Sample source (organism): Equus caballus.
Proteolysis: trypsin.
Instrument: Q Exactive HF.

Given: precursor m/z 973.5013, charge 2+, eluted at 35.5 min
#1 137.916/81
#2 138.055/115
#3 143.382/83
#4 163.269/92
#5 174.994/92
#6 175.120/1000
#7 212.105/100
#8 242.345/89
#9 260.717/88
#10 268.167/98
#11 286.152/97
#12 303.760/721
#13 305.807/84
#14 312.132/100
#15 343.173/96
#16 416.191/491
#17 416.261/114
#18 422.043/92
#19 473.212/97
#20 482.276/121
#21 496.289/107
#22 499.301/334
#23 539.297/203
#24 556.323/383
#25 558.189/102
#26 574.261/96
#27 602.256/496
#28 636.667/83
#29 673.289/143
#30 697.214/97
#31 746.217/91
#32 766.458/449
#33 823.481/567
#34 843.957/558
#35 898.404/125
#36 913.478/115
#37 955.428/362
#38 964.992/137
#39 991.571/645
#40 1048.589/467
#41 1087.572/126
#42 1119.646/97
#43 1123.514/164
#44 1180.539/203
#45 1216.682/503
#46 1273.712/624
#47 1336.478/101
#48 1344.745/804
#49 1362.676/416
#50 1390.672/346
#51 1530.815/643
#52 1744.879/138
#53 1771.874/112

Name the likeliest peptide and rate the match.
1) SGDRGEAGPAGPAGPIGPVGAR: 99%

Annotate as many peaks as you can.
175.120 [y1]; 268.167 [GPI internal]; 286.152 [y3-17]; 343.173 [RGE internal]; 416.191 [b4]; 473.212 [b5]; 482.276 [y5-17]; 496.289 [y11(2+)]; 499.301 [y5]; 539.297 [y6-17]; 556.323 [y6]; 574.261 [a6]; 602.256 [b6]; 673.289 [b7]; 766.458 [y8]; 823.481 [y9]; 843.957 [y19(2+)]; 898.404 [b10]; 955.428 [b11]; 964.992 [precursor-17(2+)]; 991.571 [y11]; 1048.589 [y12]; 1123.514 [b13]; 1180.539 [b14]; 1216.682 [y14]; 1273.712 [y15]; 1344.745 [y16]; 1362.676 [a16]; 1390.672 [b16]; 1530.815 [y18]; 1771.874 [b21]

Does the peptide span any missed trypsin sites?
Yes, 1: after R4.